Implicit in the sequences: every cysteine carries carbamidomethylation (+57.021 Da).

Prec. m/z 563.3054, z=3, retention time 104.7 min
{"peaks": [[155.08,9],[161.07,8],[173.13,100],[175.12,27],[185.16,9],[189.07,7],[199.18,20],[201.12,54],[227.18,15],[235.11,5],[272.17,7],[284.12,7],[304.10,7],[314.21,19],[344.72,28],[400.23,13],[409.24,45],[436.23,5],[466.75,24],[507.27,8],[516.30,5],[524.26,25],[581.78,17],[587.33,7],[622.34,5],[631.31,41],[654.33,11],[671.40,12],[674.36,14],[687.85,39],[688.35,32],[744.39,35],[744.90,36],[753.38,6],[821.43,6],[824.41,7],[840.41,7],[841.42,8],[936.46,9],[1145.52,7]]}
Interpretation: SLLLVDDDEPFLRR
Estimated confidence: 0.99
Error: +0.2 ppm
Neutral mass: 1686.894 Da
Residues whose order the peaks leave open: S1-L2, P10-R13
Matched peaks: 173.13 -> a2, 175.12 -> y1, 199.18 -> internal LL-CO, 201.12 -> b2, 227.18 -> internal LL, 314.21 -> b3, 344.72 -> y5^2, 400.23 -> y6-H2O^2, 409.24 -> y6^2, 466.75 -> y7^2, 524.26 -> y8^2, 581.78 -> y9^2, 631.31 -> y10^2, 671.40 -> y5-NH3, 687.85 -> y11^2, 744.39 -> y12^2, 744.90 -> y12^2 isotope, 1145.52 -> y9-NH3
Apparently also in the isolation window: GMDFSAMLPR (2+, m/z 562.77): 189.07 -> b2, 272.17 -> y2, 304.10 -> b3, 516.30 -> y4, 587.33 -> y5, 674.36 -> y6, 821.43 -> y7, 936.46 -> y8

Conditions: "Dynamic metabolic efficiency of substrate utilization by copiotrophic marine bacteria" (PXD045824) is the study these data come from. Species in the dataset: Alteromonas macleodii and Ruegeria pomeroyi DSS-3. Sample conditions: strain: DSS-3; material: cells; medium: glucose + acetate. The proteins had been digested by trypsin. Acquisition was done on Orbitrap Fusion.